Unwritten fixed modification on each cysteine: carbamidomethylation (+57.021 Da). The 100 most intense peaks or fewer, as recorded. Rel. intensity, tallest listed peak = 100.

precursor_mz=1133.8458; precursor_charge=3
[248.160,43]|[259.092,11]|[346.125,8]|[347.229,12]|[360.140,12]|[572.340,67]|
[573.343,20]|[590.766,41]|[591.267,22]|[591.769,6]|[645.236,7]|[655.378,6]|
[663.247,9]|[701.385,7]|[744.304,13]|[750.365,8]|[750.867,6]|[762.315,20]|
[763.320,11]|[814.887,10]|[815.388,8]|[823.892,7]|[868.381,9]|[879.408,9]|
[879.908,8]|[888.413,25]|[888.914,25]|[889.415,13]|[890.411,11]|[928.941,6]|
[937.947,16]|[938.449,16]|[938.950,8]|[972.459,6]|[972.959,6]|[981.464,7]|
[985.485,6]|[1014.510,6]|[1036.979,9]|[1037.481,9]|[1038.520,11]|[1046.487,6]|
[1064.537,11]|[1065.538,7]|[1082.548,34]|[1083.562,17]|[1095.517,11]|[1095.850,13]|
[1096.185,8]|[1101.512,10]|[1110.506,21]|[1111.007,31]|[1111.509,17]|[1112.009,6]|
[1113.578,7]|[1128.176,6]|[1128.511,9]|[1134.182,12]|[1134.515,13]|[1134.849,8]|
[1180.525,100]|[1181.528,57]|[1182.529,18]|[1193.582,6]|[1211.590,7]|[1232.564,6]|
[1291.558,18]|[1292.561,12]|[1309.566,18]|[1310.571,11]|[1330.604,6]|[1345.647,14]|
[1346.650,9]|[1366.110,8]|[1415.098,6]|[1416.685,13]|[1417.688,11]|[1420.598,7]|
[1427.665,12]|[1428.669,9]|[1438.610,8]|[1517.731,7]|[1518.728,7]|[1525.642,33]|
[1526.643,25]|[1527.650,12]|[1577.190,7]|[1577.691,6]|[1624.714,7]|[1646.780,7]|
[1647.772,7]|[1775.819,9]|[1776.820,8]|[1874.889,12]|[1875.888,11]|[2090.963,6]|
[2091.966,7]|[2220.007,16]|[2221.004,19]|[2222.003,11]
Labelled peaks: 248.160 y(2) | 259.092 internal EE | 346.125 internal SEE | 347.229 y(3) | 360.140 internal TEE | 572.340 y(5) | 573.343 y(5)+i | 590.766 y(10)²⁺ | 591.267 y(10)²⁺+i | 591.769 y(10)²⁺+2i | 645.236 b(6)-H2O | 663.247 b(6) | 701.385 y(6) | 744.304 b(7)-H2O | 750.365 b(15)-H2O²⁺ | 750.867 b(15)-H2O²⁺+i | 762.315 b(7) | 763.320 b(7)+i | 814.887 b(16)-H2O²⁺ | 815.388 b(16)-H2O²⁺+i | 823.892 b(16)²⁺ | 868.381 y(7) | 879.408 b(17)-H2O²⁺ | 879.908 b(17)-H2O²⁺+i | 888.413 b(17)²⁺ | 888.914 b(17)²⁺+i | 889.415 b(17)²⁺+2i | 928.941 b(18)-H2O²⁺ | 937.947 b(18)²⁺ | 938.449 b(18)²⁺+i | 938.950 b(18)²⁺+2i | 972.459 b(19)-H2O²⁺ | 972.959 b(19)-H2O²⁺+i | 981.464 b(19)²⁺ | 1036.979 b(20)-H2O²⁺ | 1037.481 b(20)-H2O²⁺+i | 1082.548 y(10)-H3PO4 | 1110.506 b(21)²⁺ | 1111.007 b(21)²⁺+i | 1111.509 b(21)²⁺+2i | 1112.009 b(21)²⁺+3i | 1128.176 prec-NH3³⁺ | 1128.511 prec-NH3³⁺+i | 1180.525 y(10) | 1181.528 y(10)+i | 1182.529 y(10)+2i | 1211.590 y(11)-H3PO4 | 1232.564 b(12) | 1291.558 y(11)-H2O | 1292.561 y(11)-H2O+i | 1309.566 y(11) | 1310.571 y(11)+i | 1345.647 b(13) | 1346.650 b(13)+i | 1416.685 b(14) | 1417.688 b(14)+i | 1420.598 y(12)-H2O | 1427.665 y(13)-H3PO4 | 1428.669 y(13)-H3PO4+i | 1438.610 y(12) | 1517.731 b(15) | 1518.728 b(15)+i | 1525.642 y(13) | 1526.643 y(13)+i | 1527.650 y(13)+2i | 1624.714 y(14) | 1646.780 b(16) | 1647.772 b(16)+i | 1775.819 b(17) | 1776.820 b(17)+i | 1874.889 b(18) | 1875.888 b(18)+i | 2090.963 b(20) | 2091.966 b(20)+i | 2220.007 b(21) | 2221.004 b(21)+i | 2222.003 b(21)+2i
Peptide call: ESSTEEVKPSASIATEEVSEEPNTS[+79.9663]EPQVTK
Reliability: 98%
Elemental formula: C137H224N35O63P
Calculated monoisotopic mass: 3398.5138 Da
Error: +0.5 ppm
Share of listed intensity explained: 85%
Cleavages seen: 17 of 30
Measured neutral mass: 3398.516 Da

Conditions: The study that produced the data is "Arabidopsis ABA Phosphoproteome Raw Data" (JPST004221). This one is from Arabidopsis thaliana. Recorded for this sample: strain: Col-0; genotype: wild type; material: root; treatment: abscisic acid (ABA); dose: 50 µM; time: 0 min; extract: phosphopeptide enrichment (HAMMOC). Protein cleavage by trypsin. Instrument and fragmentation method: Q Exactive, HCD.